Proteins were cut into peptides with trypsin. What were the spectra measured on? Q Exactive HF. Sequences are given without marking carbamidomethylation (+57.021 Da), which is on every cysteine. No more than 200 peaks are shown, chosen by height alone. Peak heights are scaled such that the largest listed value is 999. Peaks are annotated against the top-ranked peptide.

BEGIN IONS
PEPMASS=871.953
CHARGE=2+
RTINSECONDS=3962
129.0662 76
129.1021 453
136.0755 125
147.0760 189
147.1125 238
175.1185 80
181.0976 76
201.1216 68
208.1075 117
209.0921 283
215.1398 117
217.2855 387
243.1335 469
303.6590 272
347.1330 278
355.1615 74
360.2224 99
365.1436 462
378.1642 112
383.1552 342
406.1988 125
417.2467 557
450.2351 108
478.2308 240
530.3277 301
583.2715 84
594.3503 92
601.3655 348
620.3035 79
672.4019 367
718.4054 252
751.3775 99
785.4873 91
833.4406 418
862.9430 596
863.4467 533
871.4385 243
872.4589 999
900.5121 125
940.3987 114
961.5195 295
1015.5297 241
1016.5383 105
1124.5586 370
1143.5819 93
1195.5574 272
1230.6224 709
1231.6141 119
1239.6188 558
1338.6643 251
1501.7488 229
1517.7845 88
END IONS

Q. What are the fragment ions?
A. {"147.1125": "y1 +K", "360.2224": "y3 +NV", "417.2467": "y4 +G", "530.3277": "y5 +L", "601.3655": "y6 +A", "672.4019": "y7 +A", "785.4873": "y8 +I", "900.5121": "y9 +D", "1015.5297": "y10 +D", "1143.5819": "y11 +Q", "1230.6224": "y12 +S", "1517.7845": "y15 +SSL", "129.1021": "y1-18", "208.1075": "b2-18", "209.0921": "b2-17", "383.1552": "b4-17", "583.2715": "b6-17", "940.3987": "b9-18", "1195.5574": "b12-18", "862.9430": "precursor-18^2", "201.1216": "internal SL", "863.4467": "precursor-18^2 iso1", "1016.5383": "y10 iso1"}

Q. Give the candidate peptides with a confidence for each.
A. QPSSLSQDDIAALGNVK
Reliability: 99%
Competing matches: nothing close

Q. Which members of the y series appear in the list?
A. y1, y3, y4, y5, y6, y7, y8, y9, y10, y11, y12 and y15.

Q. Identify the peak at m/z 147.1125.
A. m/z 147.1125 = y1; the last residue (K), charge 1+.

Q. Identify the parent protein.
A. Glucosyltransferase-SI (gtfC, P13470), residues 169 to 185.